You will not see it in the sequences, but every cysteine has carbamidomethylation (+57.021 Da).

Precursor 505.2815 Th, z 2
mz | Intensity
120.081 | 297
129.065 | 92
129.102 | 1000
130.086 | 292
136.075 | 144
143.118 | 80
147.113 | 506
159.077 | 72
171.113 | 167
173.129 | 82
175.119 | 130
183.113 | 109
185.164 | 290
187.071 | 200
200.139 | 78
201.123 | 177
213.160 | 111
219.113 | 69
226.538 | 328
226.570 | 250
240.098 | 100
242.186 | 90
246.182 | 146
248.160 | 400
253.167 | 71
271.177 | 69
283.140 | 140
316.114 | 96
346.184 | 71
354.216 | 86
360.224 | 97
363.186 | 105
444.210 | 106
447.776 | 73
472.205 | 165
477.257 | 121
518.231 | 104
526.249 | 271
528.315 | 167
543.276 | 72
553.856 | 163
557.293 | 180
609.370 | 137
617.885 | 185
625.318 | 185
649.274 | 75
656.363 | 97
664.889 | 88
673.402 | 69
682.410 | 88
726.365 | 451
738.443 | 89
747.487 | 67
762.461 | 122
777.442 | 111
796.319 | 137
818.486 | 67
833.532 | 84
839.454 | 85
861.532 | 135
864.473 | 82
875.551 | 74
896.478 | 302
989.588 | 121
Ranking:
1) LGITVYDTK 0.99
Modifications: none
Formula: C46H76N10O15
Theoretical neutral mass: 1008.5492 Da
Share of listed intensity explained: 39%
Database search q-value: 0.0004
Protein match: 4-alpha-L-fucosyltransferase (Fuc4NAc transferase) (Ferpe_1102, H9UCG3)
Protein positions: 306-314
Taxon: Fervidobacterium pennivorans
Neutral mass: 1008.548 Da
Order taken from the database: none
Marked peaks: 147.113: y1, 248.160: y2, 363.186: y3, 526.249: y4, 625.318: y5, 726.365: y6, 839.454: y7, 896.478: y8, 171.113: b2, 129.102: y1-H2O, 130.086: y1-NH3, 143.118: a2, 136.075: imm Y

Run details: The sample originates from Fervidobacterium pennivorans DSM 9078. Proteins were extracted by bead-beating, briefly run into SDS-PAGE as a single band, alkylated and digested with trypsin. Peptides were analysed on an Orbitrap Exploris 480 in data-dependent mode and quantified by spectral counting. The sample: strain: DSM 9078; genome: CP003260. Enzyme: trypsin. Spectra from Orbitrap Exploris 480.